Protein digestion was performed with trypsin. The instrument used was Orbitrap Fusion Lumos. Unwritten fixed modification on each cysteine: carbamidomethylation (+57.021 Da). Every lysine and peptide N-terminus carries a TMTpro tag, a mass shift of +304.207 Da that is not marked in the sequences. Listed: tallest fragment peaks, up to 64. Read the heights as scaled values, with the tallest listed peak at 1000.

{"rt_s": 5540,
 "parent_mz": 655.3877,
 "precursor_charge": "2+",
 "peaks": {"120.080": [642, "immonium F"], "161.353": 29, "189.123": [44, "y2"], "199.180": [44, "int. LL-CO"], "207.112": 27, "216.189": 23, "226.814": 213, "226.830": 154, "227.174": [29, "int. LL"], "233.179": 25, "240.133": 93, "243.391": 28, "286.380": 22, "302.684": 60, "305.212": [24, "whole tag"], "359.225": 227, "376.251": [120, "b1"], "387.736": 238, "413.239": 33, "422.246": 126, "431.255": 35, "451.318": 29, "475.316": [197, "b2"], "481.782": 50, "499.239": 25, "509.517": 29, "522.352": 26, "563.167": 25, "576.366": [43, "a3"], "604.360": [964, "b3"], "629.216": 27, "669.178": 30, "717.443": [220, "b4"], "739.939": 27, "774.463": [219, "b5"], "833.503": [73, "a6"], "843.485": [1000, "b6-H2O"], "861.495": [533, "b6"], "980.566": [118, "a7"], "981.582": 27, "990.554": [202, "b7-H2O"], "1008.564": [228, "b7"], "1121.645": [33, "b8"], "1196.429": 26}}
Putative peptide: AVEIGSFLLG 99%
PTMs: only the fixed ones; Explained intensity: 74%; Peptide ends: one end was not made by the enzyme; Residues whose order the peaks leave open: L9-G10